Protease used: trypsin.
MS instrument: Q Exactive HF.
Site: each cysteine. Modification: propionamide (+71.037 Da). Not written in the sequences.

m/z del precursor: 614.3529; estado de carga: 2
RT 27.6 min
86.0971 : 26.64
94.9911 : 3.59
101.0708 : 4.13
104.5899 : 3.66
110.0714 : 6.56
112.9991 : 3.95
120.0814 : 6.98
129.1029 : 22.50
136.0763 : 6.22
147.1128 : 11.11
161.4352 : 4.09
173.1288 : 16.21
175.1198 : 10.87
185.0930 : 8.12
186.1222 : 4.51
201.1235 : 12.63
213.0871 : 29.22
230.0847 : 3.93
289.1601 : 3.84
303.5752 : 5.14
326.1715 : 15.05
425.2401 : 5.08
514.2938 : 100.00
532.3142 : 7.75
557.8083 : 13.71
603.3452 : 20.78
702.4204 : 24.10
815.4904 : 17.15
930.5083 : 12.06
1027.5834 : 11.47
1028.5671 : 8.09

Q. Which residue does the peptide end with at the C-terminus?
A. K, that is, lysine.

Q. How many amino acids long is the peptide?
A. 11 amino acid residues.

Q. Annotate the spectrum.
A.
- L/I immonium, 86.0971
- Q immonium, 101.0708
- y1-18, 129.1029
- y1, 147.1128
- a2, 173.1288
- SP internal, 185.0930
- b2, 201.1235
- PD internal, 213.0871
- PDI internal, 326.1715
- PDIV internal, 425.2401
- y9^2+, 514.2938
- y4, 532.3142
- y10^2+, 557.8083
- y5, 603.3452
- y6, 702.4204
- y7, 815.4904
- y8, 930.5083
- y9, 1027.5834

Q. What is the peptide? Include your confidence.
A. LSPDIVAEQKK (confidence 99%)

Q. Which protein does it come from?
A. NAD(P)H dehydrogenase [quinone] 1 (NQO1, A0AAA9TJ11), residues 116 to 126.

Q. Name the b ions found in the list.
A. b2.